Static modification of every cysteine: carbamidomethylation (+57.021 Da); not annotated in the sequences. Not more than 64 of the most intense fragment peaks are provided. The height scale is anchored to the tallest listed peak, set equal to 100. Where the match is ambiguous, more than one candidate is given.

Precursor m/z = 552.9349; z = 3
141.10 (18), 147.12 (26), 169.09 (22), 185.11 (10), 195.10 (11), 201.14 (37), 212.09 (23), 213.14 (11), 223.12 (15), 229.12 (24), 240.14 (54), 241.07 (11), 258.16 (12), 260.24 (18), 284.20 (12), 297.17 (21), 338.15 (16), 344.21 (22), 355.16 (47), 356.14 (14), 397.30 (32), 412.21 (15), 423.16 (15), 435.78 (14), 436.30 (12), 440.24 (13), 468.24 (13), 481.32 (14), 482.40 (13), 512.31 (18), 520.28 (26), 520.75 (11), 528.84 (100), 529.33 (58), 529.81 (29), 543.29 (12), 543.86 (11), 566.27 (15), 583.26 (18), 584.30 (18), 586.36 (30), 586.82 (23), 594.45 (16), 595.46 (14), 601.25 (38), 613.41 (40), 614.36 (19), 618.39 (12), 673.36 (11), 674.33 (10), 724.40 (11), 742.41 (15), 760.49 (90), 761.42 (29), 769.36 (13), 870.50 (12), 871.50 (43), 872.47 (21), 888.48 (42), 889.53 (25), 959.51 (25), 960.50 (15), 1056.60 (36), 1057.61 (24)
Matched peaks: [(147.12, "y1"), (240.14, "b2-H2O"), (258.16, "b2"), (260.24, "y2"), (297.17, "y7(3+)"), (355.16, "b3-H2O"), (397.30, "y3"), (440.24, "b8-H2O(2+)"), (468.24, "b4-H2O"), (512.31, "y4"), (528.84, "y9(2+)"), (583.26, "b5-H2O"), (586.36, "y10(2+)"), (601.25, "b5"), (613.41, "y5"), (614.36, "y5+i"), (742.41, "y6-H2O"), (760.49, "y6"), (761.42, "y6+i"), (769.36, "b7"), (870.50, "y7-H2O"), (888.48, "y7"), (889.53, "y7+i"), (959.51, "y8"), (960.50, "y8+i"), (1056.60, "y9"), (1057.61, "y9+i")]
Suggested sequence: EQDLDPAQFTDHLK (prob. 99%)
Chemical formula: C72H109N19O26
Calculated monoisotopic mass: 1655.7791 Da
Mass error: +2.3 ppm
Explained intensity: 55%
Taxon: Nitrosopumilus maritimus

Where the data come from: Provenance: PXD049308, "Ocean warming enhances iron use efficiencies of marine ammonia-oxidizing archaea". The sample was sourced from Nitrosopumilus maritimus SCM1. Recorded for this sample: strain: SCM1; material: whole cells; medium: trace metal clean medium with 1 mM ammonia. Digestion protease: trypsin. MS used: Orbitrap Fusion. Fragment m/z values are accurate only to about 0.5.